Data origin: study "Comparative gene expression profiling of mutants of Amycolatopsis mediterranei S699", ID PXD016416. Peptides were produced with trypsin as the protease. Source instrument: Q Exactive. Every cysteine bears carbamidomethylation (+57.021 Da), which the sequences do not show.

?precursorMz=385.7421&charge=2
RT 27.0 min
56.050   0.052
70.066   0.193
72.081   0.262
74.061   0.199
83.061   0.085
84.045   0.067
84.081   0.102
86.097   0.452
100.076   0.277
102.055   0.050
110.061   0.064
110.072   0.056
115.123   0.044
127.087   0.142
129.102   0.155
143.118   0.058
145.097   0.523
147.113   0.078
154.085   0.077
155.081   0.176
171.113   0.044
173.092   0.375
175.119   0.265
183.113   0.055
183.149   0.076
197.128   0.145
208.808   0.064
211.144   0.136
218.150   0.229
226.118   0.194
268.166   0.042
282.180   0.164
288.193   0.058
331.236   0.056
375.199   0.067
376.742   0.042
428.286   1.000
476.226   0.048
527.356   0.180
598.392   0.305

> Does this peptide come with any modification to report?
Negative.

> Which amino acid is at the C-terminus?
Lysine, symbol K.

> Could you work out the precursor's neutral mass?
The m/z less the proton mass (1.00728), all multiplied by 2, is 769.470 Da.

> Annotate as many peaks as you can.
- 147.113: y_1 +K
- 218.150: y_2 +A
- 331.236: y_3 +L
- 428.286: y_4 +P
- 527.356: y_5 +V
- 598.392: y_6 +A
- 173.092: b_2 +AT
- 129.102: y_1-H2O
- 155.081: b_2-H2O
- 226.118: b_3-H2O
- 145.097: a_2
- 143.118: internal-AV-CO
- 171.113: internal-AV
- 183.149: internal-PL-CO
- 197.128: internal-VP
- 211.144: internal-PL
- 268.166: internal-AVP
- 282.180: internal-PLA
- 70.066: P immonium
- 72.081: V immonium
- 74.061: T immonium
- 84.081: K-NH3 immonium
- 86.097: L/I immonium

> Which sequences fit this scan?
ATAVPLAK (confidence 0.99)

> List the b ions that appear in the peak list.
b2.